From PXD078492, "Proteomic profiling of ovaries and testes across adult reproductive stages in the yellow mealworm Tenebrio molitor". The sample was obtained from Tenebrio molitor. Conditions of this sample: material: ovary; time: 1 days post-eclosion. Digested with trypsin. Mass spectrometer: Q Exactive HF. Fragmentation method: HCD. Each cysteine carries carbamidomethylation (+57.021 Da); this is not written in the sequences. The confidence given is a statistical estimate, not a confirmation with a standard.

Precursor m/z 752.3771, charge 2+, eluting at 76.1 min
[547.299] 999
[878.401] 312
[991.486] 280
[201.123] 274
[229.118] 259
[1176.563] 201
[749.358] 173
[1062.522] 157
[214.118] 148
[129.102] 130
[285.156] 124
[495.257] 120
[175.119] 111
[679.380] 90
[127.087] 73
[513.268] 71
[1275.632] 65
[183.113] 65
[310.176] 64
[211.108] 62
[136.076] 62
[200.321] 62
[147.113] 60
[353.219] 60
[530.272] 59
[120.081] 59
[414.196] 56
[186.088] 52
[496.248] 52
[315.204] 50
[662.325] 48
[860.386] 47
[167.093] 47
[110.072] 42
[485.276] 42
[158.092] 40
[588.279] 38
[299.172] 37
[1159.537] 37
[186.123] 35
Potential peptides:
#1 EVVNALESDPQFR (0.99)
PTMs: none
Chemical formula: C65H102N18O23
Calculated mass: 1502.7365 Da
Precursor mass error: +2.1 ppm
Organism: Tenebrio molitor
Observed mass: 1502.740 Da
Fragment matches:
[547.299] 999 "y4"
[878.401] 312 "y7"
[991.486] 280 "y8"
[201.123] 274 "a2"
[229.118] 259 "b2"
[1176.563] 201 "y10"
[749.358] 173 "y6"
[1062.522] 157 "y9"
[214.118] 148 "VN internal"
[129.102] 130 "unassigned"
[285.156] 124 "VNA internal"
[495.257] 120 "b5-H2O"
[175.119] 111 "y1"
[679.380] 90 "unassigned"
[127.087] 73 "unassigned"
[513.268] 71 "b5"
[1275.632] 65 "y11"
[183.113] 65 "unassigned"
[310.176] 64 "b3-H2O"
[211.108] 62 "b2-H2O"
[136.076] 62 "unassigned"
[200.321] 62 "unassigned"
[147.113] 60 "unassigned"
[353.219] 60 "unassigned"
[530.272] 59 "y4-NH3"
[120.081] 59 "immonium F"
[414.196] 56 "unassigned"
[186.088] 52 "NA internal"
[496.248] 52 "y8++"
[315.204] 50 "unassigned"
[662.325] 48 "y5"
[860.386] 47 "y7-H2O"
[167.093] 47 "unassigned"
[110.072] 42 "unassigned"
[485.276] 42 "a5"
[158.092] 40 "y1-NH3"
[588.279] 38 "unassigned"
[299.172] 37 "NAL internal"
[1159.537] 37 "y10-NH3"
[186.123] 35 "VN-CO internal"